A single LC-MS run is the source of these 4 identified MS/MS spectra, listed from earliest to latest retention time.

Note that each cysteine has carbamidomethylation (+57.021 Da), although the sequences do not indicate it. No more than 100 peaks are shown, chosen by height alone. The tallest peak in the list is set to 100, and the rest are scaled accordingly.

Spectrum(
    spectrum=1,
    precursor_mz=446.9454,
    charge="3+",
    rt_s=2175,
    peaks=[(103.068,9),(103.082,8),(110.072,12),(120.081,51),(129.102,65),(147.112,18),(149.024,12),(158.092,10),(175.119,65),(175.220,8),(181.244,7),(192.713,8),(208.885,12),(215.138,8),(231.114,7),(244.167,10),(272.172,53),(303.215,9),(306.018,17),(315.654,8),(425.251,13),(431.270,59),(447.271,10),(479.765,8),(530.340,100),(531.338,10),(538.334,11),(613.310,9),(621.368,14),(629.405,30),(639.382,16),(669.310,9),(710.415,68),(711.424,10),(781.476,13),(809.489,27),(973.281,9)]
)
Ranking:
- (+26)-IRELTAVVQKR, probable
Peak annotations:
- y1, 175.119
- y2, 303.215
- y3, 431.270
- y4, 530.340
- y5, 629.405
- b3, 425.251
- b4, 538.334
- b5, 639.382
- b6, 710.415
- b7, 809.489
- y1-NH3, 158.092
- b5-H2O, 621.368
- int(LT), 215.138
- b6 M+1, 711.424

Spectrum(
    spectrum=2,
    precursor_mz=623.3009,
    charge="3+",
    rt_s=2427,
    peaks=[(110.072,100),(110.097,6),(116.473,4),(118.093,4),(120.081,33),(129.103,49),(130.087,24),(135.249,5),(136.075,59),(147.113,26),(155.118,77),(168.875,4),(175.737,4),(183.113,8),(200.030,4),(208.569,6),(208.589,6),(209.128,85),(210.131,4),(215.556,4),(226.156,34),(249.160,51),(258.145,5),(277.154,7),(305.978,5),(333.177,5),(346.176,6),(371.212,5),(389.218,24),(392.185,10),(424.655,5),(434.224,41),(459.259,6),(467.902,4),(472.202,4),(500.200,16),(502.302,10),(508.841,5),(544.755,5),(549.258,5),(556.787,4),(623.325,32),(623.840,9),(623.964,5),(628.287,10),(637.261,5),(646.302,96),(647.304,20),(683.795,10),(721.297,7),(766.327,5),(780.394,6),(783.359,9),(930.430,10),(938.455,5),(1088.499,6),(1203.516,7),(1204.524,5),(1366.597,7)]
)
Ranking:
- (+26)-AKYIYDSAFHPDTGEK, probable
Peak annotations:
- y1, 147.113
- y3, 333.177
- y4, 434.224
- y5, 549.258
- y6, 646.302
- y7, 783.359
- y7^2+, 392.185
- y8, 930.430
- y10, 1088.499
- y10^2+, 544.755
- y11, 1203.516
- y12, 1366.597
- y12^2+, 683.795
- b2, 226.156
- b3, 389.218
- b4, 502.302
- b6, 780.394
- b8, 938.455
- y1-H2O, 129.103
- y1-NH3, 130.087
- y2-H2O, 258.145
- y6-H2O, 628.287
- y7-NH3, 766.327
- b2-NH3, 209.128
- b3-H2O, 371.212
- int(YI-CO), 249.160
- int(YI), 277.154
- int(PDTGE), 500.200
- immonium H, 110.072
- immonium F, 120.081
- immonium Y, 136.075
- b2-NH3 M+1, 210.131
- y6 M+1, 647.304
- y11 M+1, 1204.524

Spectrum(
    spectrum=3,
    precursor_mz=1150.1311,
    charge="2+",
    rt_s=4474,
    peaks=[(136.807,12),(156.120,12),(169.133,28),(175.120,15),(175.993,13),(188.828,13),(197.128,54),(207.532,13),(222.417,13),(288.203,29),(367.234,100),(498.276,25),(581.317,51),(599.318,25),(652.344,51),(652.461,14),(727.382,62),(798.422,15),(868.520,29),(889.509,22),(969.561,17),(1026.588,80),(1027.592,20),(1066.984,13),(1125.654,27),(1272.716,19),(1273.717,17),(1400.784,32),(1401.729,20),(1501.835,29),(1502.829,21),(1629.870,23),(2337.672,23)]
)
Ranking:
- (+26)-AVIGMTAGATGAFVGTPAEVALIR, probable
Peak annotations:
- y1, 175.120
- y2, 288.203
- y8, 868.520
- y9, 969.561
- y10, 1026.588
- y11, 1125.654
- y12, 1272.716
- y14, 1400.784
- y15, 1501.835
- y17, 1629.870
- b2, 197.128
- b4, 367.234
- b5, 498.276
- b6, 599.318
- b8, 727.382
- b9, 798.422
- b6-H2O, 581.317
- b7-H2O, 652.344
- a2, 169.133
- y10 M+1, 1027.592
- y12 M+1, 1273.717
- y15 M+1, 1502.829

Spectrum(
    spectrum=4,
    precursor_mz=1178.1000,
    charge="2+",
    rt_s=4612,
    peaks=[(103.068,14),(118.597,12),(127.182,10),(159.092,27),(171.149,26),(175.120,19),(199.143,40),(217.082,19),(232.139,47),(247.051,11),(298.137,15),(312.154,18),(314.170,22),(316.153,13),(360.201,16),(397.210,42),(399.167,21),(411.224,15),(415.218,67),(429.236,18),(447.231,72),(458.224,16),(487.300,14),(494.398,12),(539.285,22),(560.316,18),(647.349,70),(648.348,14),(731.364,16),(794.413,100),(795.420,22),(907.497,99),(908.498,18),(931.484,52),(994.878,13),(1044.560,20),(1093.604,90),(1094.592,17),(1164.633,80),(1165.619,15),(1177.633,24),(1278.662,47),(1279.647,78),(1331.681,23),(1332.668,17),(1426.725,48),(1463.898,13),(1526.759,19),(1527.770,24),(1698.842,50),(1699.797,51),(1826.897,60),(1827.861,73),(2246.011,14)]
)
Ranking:
- VVDTLGAGDTFN(deam)ASVIFSLSQGR, probable
- VVDTLGAGDTFNASVIFSLSQGR selected as M+1, outside chance
Peak annotations, assuming the first:
- y1, 175.120
- y2, 232.139
- y3, 360.201
- y4, 447.231
- y5, 560.316
- y6, 647.349
- y7, 794.413
- y8, 907.497
- y10, 1093.604
- y11, 1164.633
- y12, 1279.647
- y13, 1426.725
- y14, 1527.770
- y16, 1699.797
- y18, 1827.861
- b2, 199.143
- b3, 314.170
- b4, 415.218
- b4-H2O, 397.210
- a2, 171.149
- int(DT), 217.082
- int(VDTL), 429.236
- y6 M+1, 648.348
- y7 M+1, 795.420
- y8 M+1, 908.498

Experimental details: Sample organism: Homo sapiens. Sample conditions: run type: fraction series; material: kidney cortex biopsy, pooled; fraction: gel slice 17. Digestion was done with trypsin. These spectra were measured on Q Exactive HF.